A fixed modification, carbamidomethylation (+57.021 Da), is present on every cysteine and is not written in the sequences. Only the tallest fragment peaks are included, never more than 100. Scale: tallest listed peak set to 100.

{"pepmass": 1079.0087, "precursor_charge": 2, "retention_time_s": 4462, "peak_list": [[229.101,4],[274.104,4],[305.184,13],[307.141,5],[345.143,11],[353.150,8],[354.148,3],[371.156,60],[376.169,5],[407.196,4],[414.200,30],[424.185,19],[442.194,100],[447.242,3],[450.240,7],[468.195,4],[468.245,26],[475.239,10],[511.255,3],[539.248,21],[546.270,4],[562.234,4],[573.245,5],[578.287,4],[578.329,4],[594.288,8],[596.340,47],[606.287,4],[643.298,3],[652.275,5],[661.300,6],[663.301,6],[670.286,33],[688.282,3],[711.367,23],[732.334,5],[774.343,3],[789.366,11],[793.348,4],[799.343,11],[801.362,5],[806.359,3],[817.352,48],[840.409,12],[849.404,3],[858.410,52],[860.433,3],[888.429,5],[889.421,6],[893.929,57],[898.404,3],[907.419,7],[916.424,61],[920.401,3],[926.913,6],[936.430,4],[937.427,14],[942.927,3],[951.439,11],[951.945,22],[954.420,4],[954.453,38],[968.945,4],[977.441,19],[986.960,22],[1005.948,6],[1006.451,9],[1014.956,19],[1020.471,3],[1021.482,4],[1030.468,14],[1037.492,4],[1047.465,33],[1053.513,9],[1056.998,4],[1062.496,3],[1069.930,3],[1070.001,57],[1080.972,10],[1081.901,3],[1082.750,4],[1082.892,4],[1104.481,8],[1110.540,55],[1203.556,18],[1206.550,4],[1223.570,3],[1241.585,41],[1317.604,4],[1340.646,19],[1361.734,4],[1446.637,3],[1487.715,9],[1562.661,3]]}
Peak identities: {"442.194": "b5", "916.424": "b9", "371.156": "b4", "1070.001": "precursor-H2O(2+)", "893.929": "y16(2+)", "1110.540": "y10", "858.410": "y15(2+)", "817.352": "b8", "596.340": "y5", "1241.585": "y11", "954.453": "y8", "670.286": "b7", "1047.465": "b10", "414.200": "a5", "468.245": "y4", "711.367": "y6", "951.945": "y17(2+) isotope", "986.960": "y18(2+)", "539.248": "b6", "424.185": "b5-H2O", "1340.646": "y12", "977.441": "b18(2+)", "1203.556": "b12", "1030.468": "y19(2+)", "937.427": "y8-NH3", "305.184": "y3", "840.409": "y7", "951.439": "y17(2+)", "345.143": "internal SADA", "799.343": "b8-H2O", "475.239": "internal PMFV", "1053.513": "y9", "1487.715": "y13", "1006.451": "b19(2+) isotope", "353.150": "b4-H2O", "1104.481": "b11", "450.240": "y4-H2O", "926.913": "b17(2+)", "1005.948": "b19(2+)", "663.301": "internal PMFVMG", "801.362": "y14-NH3(2+)", "888.429": "a9", "652.275": "b7-H2O", "376.169": "internal PMF", "229.101": "internal PM", "1317.604": "b13", "936.430": "y8-H2O", "578.329": "y5-H2O", "274.104": "internal SAD", "1021.482": "y19-H2O(2+)", "849.404": "y15-H2O(2+)", "1223.570": "y11-H2O", "898.404": "b9-H2O", "942.927": "y17-NH3(2+)", "1446.637": "b14"}
Proposed peptides:
1. PSADAPMFVMGVNEDKYTGK | secure, 99%
Elemental formula: C94H145N23O31S2; Peptide ends: one end was not made by the enzyme

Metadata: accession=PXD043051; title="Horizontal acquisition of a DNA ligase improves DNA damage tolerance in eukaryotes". Sample organism: Adineta vaga. Peptides were produced with trypsin as the protease. The peptides were measured on timsTOF Pro.